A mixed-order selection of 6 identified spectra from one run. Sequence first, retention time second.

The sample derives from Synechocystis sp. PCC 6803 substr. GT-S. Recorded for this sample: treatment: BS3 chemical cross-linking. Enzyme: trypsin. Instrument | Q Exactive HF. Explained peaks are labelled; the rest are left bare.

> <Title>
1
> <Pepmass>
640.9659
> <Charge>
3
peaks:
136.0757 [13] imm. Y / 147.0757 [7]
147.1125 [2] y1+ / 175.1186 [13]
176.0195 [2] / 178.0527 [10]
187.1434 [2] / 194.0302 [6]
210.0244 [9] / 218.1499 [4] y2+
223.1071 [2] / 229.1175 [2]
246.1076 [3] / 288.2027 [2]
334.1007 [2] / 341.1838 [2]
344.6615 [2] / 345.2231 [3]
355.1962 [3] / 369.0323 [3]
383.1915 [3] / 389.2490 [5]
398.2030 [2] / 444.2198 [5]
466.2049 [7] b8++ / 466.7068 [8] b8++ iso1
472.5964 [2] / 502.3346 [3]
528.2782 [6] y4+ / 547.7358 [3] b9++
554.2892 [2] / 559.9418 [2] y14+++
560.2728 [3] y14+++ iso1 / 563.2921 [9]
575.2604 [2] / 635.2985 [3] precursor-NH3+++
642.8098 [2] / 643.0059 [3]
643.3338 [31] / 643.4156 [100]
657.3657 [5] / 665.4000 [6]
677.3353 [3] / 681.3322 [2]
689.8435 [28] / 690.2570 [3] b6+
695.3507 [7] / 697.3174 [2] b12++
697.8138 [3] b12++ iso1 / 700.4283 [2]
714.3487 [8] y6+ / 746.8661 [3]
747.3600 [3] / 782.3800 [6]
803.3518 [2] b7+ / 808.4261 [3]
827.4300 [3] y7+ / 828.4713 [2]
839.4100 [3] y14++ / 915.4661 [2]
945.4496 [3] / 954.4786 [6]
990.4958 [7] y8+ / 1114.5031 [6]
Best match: NEHN[Deamidated]GHLQYLADFYAK
Estimated confidence: 90%
tR = 53.6 min

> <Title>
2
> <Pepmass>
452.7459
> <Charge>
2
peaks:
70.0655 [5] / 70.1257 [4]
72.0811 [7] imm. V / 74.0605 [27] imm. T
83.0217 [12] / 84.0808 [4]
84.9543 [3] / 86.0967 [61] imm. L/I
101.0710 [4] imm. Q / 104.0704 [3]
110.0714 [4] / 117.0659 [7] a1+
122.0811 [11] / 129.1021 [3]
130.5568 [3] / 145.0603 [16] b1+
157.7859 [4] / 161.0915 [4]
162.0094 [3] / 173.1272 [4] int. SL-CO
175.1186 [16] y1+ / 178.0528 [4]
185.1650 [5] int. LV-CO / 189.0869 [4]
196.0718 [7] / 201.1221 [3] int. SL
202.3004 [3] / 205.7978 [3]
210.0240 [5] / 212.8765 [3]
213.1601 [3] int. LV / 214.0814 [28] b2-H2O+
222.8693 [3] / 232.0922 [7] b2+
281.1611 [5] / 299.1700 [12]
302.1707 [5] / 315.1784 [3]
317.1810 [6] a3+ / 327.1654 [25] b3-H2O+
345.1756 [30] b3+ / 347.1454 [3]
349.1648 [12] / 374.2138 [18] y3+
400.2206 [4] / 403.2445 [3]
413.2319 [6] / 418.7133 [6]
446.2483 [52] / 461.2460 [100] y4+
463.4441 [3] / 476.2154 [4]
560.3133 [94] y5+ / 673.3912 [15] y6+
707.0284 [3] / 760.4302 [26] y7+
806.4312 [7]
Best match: [Carbamyl]-TSLVSAQR
Estimated confidence: 85%
tR = 32.2 min

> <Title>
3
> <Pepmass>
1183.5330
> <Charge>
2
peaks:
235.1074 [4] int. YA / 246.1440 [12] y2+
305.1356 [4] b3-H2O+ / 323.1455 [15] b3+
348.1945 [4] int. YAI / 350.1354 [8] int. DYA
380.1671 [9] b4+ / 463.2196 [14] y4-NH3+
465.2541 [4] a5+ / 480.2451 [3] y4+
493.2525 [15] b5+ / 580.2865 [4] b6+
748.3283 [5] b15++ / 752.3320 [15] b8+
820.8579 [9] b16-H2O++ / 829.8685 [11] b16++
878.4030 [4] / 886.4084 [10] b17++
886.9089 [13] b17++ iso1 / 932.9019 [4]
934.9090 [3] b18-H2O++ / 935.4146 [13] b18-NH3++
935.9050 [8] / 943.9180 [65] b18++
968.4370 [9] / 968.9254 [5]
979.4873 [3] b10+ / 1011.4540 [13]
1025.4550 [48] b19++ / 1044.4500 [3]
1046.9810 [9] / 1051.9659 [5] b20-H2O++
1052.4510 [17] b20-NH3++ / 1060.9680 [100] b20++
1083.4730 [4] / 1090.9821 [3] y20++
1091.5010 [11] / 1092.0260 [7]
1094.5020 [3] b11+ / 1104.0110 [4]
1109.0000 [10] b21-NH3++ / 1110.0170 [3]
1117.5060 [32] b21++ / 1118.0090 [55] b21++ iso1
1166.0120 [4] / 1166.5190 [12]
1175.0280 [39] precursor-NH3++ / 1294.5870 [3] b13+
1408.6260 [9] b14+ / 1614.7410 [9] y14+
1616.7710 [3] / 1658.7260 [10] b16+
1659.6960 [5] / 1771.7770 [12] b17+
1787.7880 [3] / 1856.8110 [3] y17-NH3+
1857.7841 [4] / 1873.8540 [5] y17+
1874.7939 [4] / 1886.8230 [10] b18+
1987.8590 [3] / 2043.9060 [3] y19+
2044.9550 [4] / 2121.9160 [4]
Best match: ANHGLSGDARDEANSYLDYAIN
Estimated confidence: 99%
tR = 55.1 min

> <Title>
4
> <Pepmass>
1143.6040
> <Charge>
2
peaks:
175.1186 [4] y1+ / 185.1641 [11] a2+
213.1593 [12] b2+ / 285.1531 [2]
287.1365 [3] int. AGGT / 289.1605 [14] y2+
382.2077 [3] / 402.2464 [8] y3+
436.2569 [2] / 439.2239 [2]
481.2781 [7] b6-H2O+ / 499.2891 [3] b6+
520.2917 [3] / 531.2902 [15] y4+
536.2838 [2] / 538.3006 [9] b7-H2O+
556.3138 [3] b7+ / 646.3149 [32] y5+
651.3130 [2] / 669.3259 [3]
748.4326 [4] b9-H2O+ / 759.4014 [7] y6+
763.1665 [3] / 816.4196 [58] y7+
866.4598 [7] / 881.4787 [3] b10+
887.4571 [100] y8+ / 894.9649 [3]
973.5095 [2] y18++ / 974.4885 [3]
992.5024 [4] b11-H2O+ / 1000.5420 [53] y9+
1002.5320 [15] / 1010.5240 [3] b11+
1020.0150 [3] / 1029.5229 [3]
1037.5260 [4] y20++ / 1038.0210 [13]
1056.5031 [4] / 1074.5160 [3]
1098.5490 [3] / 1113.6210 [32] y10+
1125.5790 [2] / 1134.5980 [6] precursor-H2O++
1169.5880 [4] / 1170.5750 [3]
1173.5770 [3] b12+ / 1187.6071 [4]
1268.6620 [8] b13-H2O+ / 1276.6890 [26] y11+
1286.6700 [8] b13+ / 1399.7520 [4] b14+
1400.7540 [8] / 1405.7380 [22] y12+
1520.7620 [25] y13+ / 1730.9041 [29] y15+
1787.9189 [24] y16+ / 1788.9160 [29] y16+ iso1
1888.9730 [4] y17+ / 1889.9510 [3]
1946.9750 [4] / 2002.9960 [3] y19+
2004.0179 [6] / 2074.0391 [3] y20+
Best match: LVAGGTGPLDEYLIAGIDEINR
Estimated confidence: 99%
tR = 82.4 min

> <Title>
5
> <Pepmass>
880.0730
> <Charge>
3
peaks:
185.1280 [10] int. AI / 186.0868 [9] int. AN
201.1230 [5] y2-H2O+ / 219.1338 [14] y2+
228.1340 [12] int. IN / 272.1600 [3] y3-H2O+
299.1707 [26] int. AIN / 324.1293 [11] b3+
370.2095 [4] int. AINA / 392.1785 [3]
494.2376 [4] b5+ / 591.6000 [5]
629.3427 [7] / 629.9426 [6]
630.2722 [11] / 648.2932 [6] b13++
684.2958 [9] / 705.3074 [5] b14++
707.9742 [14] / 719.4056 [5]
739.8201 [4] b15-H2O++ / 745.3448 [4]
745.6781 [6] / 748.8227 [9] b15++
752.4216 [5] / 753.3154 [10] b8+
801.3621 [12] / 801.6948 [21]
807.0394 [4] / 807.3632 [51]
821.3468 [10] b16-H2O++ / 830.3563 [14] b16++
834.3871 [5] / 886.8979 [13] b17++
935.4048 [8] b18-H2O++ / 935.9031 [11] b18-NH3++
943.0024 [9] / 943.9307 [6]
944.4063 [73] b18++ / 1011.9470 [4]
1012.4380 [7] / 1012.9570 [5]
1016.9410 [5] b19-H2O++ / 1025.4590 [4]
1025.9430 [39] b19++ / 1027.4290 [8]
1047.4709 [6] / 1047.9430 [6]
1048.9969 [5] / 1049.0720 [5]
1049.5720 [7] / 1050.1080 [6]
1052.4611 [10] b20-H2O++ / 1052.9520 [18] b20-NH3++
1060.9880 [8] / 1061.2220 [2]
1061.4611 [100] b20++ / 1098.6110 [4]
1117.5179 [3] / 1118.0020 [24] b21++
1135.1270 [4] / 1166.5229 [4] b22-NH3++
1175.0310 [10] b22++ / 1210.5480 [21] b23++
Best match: AN[Deamidated]HGLSGDARDEANSYLDYAINALS
Estimated confidence: 90%
tR = 78.2 min

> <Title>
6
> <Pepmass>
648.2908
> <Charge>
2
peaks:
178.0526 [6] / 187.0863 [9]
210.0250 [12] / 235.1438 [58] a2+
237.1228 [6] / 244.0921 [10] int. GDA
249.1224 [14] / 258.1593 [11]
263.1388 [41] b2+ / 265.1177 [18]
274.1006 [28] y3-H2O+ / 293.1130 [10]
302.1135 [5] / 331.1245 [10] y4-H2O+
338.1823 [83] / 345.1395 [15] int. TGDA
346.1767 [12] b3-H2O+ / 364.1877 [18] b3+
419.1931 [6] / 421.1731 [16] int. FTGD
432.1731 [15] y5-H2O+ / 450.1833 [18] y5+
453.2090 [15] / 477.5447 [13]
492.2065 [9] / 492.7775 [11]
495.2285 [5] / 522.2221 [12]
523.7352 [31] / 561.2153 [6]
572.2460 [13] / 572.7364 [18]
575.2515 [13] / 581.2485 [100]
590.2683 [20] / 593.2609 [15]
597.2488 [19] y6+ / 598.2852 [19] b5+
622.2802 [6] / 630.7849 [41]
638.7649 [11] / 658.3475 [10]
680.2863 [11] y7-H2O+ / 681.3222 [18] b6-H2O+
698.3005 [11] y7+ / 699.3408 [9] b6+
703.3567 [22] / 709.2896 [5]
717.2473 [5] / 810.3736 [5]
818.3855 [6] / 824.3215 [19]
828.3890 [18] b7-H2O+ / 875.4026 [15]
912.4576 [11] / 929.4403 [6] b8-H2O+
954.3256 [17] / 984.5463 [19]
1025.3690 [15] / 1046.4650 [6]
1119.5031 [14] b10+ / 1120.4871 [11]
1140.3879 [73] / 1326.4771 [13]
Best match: YVTYATFTGDAS
Estimated confidence: 99%
tR = 53.5 min